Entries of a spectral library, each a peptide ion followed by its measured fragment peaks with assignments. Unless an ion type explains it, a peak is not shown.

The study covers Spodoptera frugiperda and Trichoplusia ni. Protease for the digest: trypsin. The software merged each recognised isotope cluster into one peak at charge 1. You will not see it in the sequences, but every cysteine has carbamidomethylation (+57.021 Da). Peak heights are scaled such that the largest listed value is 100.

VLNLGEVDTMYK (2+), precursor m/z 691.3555
129.10  2.2 y1-H2O
136.08  3.1 imm(Y)
143.12  6.4 internal LG-CO
147.11  7.3 y1
171.11  16.8 internal LG
185.17  48.0 a2
200.14  19.7 internal LN-CO
213.16  33.3 b2
217.08  1.9 internal DT
228.13  18.9 internal LN
229.12  2.4 internal EV
285.16  1.9 internal NLG
300.16  2.2 internal LGE
310.17  13.6 y2
327.20  39.6 b3
399.22  2.3 internal LGEV
414.20  1.9 internal NLGE
441.22  8.4 y3
542.26  14.1 y4
657.29  15.3 y5
756.36  17.4 y6
885.41  9.3 y7
924.42  2.4 y8-H2O
942.42  100.0 y8
1055.51  31.4 y9
1152.53  13.6 y10-NH3
1169.56  47.6 y10
Est. probability: 0.99

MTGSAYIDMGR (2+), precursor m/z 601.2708
136.08  6.6 imm(Y)
175.12  4.1 y1
205.10  14.2 a2
215.09  3.2 b2-H2O
233.10  14.7 b2
246.11  4.1 internal TGS
272.11  5.4 b3-H2O
317.14  4.8 internal TGSA
363.18  22.3 y3
478.21  14.5 y4
591.29  19.6 y5
754.35  38.2 y6
825.40  24.4 y7
912.43  14.9 y8
969.45  100.0 y9
1070.50  43.3 y10
Est. probability: 0.99

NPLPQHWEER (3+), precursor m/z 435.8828
159.09  5.8 imm(W)
175.12  28.8 y1
212.10  6.7 b2
226.12  12.7 internal PQ
304.16  12.3 y2
378.67  27.2 y5++
433.21  25.4 y3
434.20  23.5 y6-NH3++
619.29  55.5 y4
756.34  47.8 y5
884.41  10.8 y6
981.46  100.0 y7
Est. probability: 0.99